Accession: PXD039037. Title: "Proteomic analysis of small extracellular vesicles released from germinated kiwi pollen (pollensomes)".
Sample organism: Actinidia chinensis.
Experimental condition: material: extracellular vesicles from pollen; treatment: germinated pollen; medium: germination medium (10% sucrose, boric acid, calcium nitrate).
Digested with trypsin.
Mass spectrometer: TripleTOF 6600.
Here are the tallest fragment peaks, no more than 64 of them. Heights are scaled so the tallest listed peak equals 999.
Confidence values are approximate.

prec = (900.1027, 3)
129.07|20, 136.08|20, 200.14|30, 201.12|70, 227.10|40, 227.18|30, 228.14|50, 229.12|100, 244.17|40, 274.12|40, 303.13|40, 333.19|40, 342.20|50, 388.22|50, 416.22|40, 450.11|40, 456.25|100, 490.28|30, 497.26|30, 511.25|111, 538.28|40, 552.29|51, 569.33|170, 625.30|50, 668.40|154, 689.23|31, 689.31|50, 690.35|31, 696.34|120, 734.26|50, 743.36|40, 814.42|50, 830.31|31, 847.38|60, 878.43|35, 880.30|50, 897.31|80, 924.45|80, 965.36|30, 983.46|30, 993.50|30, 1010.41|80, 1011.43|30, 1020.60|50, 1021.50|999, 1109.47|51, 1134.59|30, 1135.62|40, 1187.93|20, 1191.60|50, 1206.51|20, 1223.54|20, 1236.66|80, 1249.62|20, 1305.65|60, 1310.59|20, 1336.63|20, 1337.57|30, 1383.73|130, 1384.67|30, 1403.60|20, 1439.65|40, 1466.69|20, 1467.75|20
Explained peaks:
- y2 +WK, 333.19
- y4 +EY, 625.30
- y5 +A, 696.34
- y7 +EV, 924.45
- y8 +P, 1021.50
- y8++, 511.25
- y9 +L, 1134.59
- y10 +G, 1191.60
- y11 +N, 1305.65
- b2 +DI, 229.12
- b3 +L, 342.20
- b4 +N, 456.25
- b5 +L, 569.33
- b6 +V, 668.40
- b7-NH3, 814.42
- a2, 201.12
- internal PE, 227.10
- internal IC(cam), 274.12
- internal C(cam)EC(cam), 450.11
- internal PEVAEY, 689.31
- imm Y, 136.08
Ranking:
  DILNLVYIC(cam)EC(cam)NGLPEVAEYWK (confidence 99%)
PTMs: carbamidomethylation on C9 and carbamidomethylation on C11
Mass error: +1.6 ppm
Share of listed intensity explained: 59%
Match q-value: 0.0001